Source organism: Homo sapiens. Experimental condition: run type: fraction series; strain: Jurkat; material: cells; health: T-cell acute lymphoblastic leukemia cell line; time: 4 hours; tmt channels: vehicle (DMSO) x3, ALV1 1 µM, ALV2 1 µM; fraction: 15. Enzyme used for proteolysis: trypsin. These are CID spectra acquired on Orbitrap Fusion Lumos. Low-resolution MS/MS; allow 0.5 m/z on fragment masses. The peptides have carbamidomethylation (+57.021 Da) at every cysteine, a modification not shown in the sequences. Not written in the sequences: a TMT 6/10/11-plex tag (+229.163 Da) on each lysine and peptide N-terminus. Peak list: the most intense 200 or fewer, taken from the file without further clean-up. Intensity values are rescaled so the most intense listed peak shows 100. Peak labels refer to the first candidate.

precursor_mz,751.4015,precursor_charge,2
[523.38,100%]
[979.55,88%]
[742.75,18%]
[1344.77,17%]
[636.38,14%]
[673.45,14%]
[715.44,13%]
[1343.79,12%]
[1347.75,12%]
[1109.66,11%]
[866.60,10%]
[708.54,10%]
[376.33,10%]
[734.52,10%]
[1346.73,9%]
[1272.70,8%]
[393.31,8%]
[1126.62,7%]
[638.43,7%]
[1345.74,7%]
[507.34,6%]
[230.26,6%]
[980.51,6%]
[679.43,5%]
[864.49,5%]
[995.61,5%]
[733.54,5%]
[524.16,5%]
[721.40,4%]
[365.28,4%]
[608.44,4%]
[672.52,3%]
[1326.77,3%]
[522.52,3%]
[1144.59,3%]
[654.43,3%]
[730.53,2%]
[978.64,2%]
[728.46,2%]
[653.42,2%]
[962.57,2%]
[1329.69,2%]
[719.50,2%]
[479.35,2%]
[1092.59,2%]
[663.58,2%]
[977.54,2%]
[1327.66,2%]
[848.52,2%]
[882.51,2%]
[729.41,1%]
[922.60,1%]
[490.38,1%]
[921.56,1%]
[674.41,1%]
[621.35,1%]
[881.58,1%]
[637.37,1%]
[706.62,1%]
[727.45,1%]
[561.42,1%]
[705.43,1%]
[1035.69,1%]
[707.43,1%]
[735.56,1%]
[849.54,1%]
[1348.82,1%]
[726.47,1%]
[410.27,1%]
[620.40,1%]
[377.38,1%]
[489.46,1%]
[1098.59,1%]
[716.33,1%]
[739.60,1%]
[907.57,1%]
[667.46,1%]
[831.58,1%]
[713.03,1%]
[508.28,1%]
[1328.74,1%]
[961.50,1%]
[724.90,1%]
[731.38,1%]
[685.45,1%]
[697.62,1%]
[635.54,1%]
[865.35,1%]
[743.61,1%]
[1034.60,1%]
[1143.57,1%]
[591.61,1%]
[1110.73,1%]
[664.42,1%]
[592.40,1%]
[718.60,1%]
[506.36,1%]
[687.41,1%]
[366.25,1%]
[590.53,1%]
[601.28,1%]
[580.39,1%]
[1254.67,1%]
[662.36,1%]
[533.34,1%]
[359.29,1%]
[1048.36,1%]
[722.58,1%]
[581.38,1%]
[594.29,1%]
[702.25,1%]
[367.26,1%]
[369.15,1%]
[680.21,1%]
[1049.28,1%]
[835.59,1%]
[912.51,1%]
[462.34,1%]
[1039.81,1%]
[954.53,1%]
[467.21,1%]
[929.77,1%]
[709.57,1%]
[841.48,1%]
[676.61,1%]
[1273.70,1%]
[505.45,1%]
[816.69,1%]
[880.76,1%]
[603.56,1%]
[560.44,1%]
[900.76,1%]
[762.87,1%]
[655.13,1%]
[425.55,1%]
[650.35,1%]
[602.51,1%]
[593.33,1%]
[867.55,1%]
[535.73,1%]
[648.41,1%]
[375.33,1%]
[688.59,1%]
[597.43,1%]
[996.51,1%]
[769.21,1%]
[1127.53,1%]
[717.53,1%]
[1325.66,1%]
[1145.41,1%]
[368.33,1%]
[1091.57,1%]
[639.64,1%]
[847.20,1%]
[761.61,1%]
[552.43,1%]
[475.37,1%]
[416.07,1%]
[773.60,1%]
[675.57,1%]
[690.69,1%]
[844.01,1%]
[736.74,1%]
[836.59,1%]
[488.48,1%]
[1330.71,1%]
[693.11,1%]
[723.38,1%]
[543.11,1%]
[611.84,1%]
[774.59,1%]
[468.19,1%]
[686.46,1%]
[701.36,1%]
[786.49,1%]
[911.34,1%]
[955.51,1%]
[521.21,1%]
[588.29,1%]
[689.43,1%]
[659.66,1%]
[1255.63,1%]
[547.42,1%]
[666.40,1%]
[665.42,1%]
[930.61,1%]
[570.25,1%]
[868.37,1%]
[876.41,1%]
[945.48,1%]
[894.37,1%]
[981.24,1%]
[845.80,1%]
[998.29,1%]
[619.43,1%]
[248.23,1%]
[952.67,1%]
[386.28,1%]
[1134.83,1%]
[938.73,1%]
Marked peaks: a(1) (365.28) | y(1) (376.33) | y(1) iso1 (377.38) | b(1) (393.31) | b(2) (507.34) | b(2) iso1 (508.28) | y(2) (523.38) | a(3) (608.44) | b(3) (636.38) | b(3) iso1 (637.37) | y(3) (638.43) | y(4)-NH3 (734.52) | y(4)-NH3 iso1 (735.56) | prec-H2O 2+ (742.75) | b(5) (864.49) | b(5) iso1 (865.35) | y(5) (866.60) | y(5) iso1 (867.55) | y(6)-NH3 (978.64) | b(6) (979.55) | b(6) iso1 (980.51) | y(6) (995.61) | y(6) iso1 (996.51) | y(7) (1109.66) | y(7) iso1 (1110.73) | b(7) (1126.62) | b(7) iso1 (1127.53)
Assignment: YNEDLDFK (confidence 99%)
Modified residues: only the fixed ones | Chemical formula: C63[13C]8H106N12[15N]2O21 | Intensity explained: 57% | Backbone bonds with an ion: 6 of 7 | From protein: Chromodomain-helicase-DNA-binding protein 6 (CHD6, Q8TD26) | Residues: 247-254 | Taxon: Homo sapiens | Stretches of unproven order: D4-L5